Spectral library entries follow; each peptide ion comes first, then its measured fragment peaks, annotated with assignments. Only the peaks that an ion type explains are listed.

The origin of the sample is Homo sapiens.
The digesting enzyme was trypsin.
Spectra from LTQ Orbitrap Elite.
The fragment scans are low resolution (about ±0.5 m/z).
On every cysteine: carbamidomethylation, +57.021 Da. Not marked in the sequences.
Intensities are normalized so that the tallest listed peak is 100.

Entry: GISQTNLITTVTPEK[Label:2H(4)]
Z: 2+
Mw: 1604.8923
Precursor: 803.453
msms:
  377.17: 59  # y3
  460.22: 8  # y4-H2O
  478.25: 93  # y4
  577.26: 11  # y5
  583.42: 7  # b6-H2O
  601.42: 10  # b6
  665.93: 13  # y12-H2O²⁺
  678.39: 26  # y6
  696.33: 21  # b7-H2O
  697.44: 24  # b7-NH3
  718.39: 30  # y13²⁺
  779.48: 100  # y7
  827.43: 20  # b8
  892.56: 82  # y8
  928.59: 16  # b9
  1005.65: 26  # y9
  1029.58: 8  # b10
  1110.62: 40  # b11-H2O
  1111.81: 13  # b11-H2O isotope
  1119.68: 42  # y10
  1128.62: 45  # b11
  1129.77: 6  # b11 isotope
  1211.73: 23  # b12-H2O
  1220.72: 28  # y11
  1229.68: 63  # b12
  1230.67: 9  # b12 isotope
  1455.78: 6  # b14
Estimated confidence: very high

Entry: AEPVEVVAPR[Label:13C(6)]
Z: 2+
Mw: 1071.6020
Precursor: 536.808
msms:
  181.03: 3  # y1
  278.14: 3  # y2
  349.18: 6  # y3
  436.71: 100  # y8²⁺
  448.26: 3  # y4
  527.58: 23  # precursor-H2O²⁺
  625.31: 3  # b6
  676.38: 3  # y6
  724.37: 7  # b7
  758.40: 10  # y7-NH3
  759.39: 4  # y7-NH3 isotope
  795.41: 5  # b8
  872.49: 8  # y8
Estimated confidence: very high